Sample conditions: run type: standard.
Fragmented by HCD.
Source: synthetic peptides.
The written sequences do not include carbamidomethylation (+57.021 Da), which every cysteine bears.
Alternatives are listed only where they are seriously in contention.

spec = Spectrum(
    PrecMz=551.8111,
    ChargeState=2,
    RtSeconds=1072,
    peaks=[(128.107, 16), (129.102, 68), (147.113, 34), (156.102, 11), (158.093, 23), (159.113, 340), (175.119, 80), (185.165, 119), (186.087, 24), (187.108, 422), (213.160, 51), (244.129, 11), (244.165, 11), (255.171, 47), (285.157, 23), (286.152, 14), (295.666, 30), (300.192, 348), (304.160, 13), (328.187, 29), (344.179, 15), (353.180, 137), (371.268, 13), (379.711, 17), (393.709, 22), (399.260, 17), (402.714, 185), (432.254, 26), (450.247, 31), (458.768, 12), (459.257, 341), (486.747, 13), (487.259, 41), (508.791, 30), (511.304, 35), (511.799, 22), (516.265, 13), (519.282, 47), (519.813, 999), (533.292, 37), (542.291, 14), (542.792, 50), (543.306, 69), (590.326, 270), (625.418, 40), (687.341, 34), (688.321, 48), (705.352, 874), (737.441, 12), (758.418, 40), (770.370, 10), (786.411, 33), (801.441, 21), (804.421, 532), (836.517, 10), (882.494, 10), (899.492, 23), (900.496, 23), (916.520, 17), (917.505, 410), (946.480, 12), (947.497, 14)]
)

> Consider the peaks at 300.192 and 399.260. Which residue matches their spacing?
The interval measures 99.068 and matches valine (V), residue mass 99.068.

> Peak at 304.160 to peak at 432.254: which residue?
Gap: 128.094 | Match: lysine (K) | Residue mass: 128.095

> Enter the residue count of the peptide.
Its length is 10 residues.

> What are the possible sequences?
SVLVNGTKER
Match confidence: probable

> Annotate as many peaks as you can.
175.119 y1
304.160 y2
432.254 y3
590.326 y5
295.666 y5 2+
916.520 y8
458.768 y8 2+
187.108 b2
300.192 b3
399.260 b4
158.093 y1-NH3
286.152 y2-H2O
687.341 y6-NH3
786.411 y7-NH3
393.709 y7-NH3 2+
899.492 y8-NH3
450.247 y8-NH3 2+
159.113 a2
371.268 a4
543.306 precursor-NH3 2+
900.496 y8-NH3 iso1

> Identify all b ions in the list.
b2, b3 and b4.